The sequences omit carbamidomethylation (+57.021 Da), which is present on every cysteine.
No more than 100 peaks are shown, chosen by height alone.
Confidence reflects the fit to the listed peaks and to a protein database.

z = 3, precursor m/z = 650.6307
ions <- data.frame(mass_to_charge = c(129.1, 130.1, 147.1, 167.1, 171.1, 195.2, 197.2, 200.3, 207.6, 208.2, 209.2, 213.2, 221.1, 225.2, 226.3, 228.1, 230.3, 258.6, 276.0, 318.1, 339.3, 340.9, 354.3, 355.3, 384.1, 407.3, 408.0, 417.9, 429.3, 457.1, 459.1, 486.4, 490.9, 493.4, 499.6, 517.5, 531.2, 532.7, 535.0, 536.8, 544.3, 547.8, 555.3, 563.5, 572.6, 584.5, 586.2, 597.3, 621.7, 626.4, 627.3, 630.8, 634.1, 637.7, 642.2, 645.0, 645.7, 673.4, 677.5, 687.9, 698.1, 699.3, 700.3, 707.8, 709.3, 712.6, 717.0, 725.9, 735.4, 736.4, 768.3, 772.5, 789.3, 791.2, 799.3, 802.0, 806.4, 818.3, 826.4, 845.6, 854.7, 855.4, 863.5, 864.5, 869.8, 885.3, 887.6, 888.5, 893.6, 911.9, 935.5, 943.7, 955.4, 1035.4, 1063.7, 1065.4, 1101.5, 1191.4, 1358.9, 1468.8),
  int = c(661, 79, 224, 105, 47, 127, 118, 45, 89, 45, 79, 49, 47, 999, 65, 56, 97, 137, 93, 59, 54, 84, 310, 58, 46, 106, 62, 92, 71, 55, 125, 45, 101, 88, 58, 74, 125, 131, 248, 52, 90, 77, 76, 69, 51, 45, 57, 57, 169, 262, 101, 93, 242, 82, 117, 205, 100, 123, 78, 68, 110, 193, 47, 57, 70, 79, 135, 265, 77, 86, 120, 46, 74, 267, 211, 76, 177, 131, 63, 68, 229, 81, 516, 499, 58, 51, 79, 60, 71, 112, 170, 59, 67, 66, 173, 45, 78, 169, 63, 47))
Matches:
1) SHEETDSTKEEAAKMEK	confident, 99%
Chemical formula: C78H128N22O34S; Calculated mass: 1948.8684 Da; Organism: Homo sapiens; Observed mass: 1948.870 Da; Order not fixed by the main ion series: E4-T5, S7-T8, A12-K14
Assigned peaks:
y1: 147.1
y2: 276.0
y3: 407.3
y6: 677.5
y7: 806.4
y8: 935.5
y9: 1063.7
y9++: 532.7
y11++: 626.4
y14++: 799.3
y15++: 863.5
y16+++: 621.7
b2: 225.2
b3: 354.3
b5: 584.5
b6: 699.3
b11++: 637.7
b14++: 772.5
y1-H2O: 129.1
b7-H2O: 768.3
a2: 197.2
p-H2O+++: 645.0
b3 13C: 355.3
b6 13C: 700.3

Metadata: The analysed material came from Homo sapiens. Sample conditions: material: cerebrospinal fluid; time: first demyelinating attack. Digest: trypsin. Spectra were acquired on Orbitrap Fusion. The fragment scans are low resolution (about ±0.5 m/z).